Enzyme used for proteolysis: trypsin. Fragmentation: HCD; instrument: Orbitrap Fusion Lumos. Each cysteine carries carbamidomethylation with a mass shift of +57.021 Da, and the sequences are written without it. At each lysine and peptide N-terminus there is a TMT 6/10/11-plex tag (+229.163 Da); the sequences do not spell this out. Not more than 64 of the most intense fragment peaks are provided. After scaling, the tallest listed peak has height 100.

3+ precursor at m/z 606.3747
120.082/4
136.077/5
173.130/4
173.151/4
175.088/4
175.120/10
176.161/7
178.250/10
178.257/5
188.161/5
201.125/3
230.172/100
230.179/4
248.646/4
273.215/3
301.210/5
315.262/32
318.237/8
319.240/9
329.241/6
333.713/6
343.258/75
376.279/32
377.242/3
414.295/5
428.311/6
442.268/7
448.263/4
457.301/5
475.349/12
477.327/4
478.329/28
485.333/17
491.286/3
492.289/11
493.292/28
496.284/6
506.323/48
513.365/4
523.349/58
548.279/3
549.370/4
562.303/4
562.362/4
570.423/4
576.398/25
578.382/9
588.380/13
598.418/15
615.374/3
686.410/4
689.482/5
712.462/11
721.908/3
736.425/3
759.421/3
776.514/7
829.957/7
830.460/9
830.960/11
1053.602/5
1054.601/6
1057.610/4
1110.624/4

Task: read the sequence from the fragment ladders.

The precursor sits at m/z 606.3747 with charge 3+, so the neutral mass is 1816.102 Da.

We read the y series from the C-terminus, starting from water plus a proton (19.018):
y1 376.279: +357.261 = K(+229.16)
y2 475.349: +99.070 = V
y3 576.398: +101.049 = T
y4 689.482: +113.084 = L/I
y5 776.514: +87.032 = S
Last y ion to MH+: 1040.60 = an unread stretch

b series, N-terminal end first, starting from the mass of a proton (1.007):
b1 329.241: +328.234 = V with the terminal +229.16
b2 428.311: +99.070 = V
b3 485.333: +57.022 = G
b4 598.418: +113.085 = L/I
b5 712.462: +114.044 = N

Given the precursor mass, the b ion at 712.462 and the y ion at 776.514 break bonds that are 329.14 apart: an unread stretch

The steps fix VVGLN<gap 329.14>SLTVK, where a mass stands for residues that they leave open. L = Leu or Ile.

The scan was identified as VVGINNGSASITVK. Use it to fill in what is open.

329.14: NGSA, 329.134 by calculation
The whole peptide comes to 1816.082 Da, against 1816.102 measured.

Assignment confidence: confident
Matched peaks: 230.172 cleaved tag; 329.241 b1; 376.279 y1; 428.311 b2; 475.349 y2; 485.333 b3; 570.423 a4; 576.398 y3; 598.418 b4; 689.482 y4; 712.462 b5; 736.425 y13-NH3^2+; 776.514 y5; 1110.624 b10-H2O